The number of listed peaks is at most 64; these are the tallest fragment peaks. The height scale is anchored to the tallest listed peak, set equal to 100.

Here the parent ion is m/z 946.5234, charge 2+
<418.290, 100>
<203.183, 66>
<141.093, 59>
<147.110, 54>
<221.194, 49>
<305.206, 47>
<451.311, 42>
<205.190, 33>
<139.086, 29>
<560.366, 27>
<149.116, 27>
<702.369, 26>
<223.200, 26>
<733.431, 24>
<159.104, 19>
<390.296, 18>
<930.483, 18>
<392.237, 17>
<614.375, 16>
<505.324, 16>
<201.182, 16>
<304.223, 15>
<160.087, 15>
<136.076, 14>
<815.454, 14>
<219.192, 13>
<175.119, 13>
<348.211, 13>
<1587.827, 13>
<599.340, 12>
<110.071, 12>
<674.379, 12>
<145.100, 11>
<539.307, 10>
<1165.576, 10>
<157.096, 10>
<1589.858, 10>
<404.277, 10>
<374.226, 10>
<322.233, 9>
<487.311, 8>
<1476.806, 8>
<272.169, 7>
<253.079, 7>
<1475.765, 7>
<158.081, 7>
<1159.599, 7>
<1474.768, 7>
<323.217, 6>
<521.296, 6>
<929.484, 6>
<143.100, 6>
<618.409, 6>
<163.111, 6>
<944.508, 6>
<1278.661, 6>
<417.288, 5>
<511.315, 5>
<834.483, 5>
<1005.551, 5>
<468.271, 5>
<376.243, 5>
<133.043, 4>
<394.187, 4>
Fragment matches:
- 133.043: C(cam) immonium
- 136.076: Y immonium
- 390.296: a_1
- 418.290: b_1
- 451.311: y_1
- 487.311: b_2-H2O
- 505.324: b_2
- 614.375: y_2
- 618.409: b_3
- 733.431: b_4
- 834.483: b_5
- 944.508: y_5
- 1005.551: b_7
- 1159.599: y_7
- 1165.576: b_8
- 1278.661: b_9
Best candidate: [+304.2054]-LSLDTNGC[+57.0215]IYK[+304.2054]
ID confidence: 0.99
Next best: n/a
Mods: an iTRAQ 8-plex tag on the N-terminus, carbamidomethylation on C8 and an iTRAQ 8-plex tag on K11
Formula: C69[13C]14H138N20[15N]2O25S
Theoretical neutral mass: 1891.0335 Da
Cleavages seen: 10 of 10
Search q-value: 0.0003
Protein: Metalloendopeptidase (C7M84_020532, A0A3R7QAF3)
Taxon: Penaeus vannamei

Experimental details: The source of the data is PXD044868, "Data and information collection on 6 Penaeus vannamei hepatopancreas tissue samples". Species sampled: Penaeus vannamei. Sample conditions: material: hepatopancreas; treatment: white spot syndrome virus infection; time: 12 h post infection. Protease used: trypsin. Which instrument? Q Exactive HF.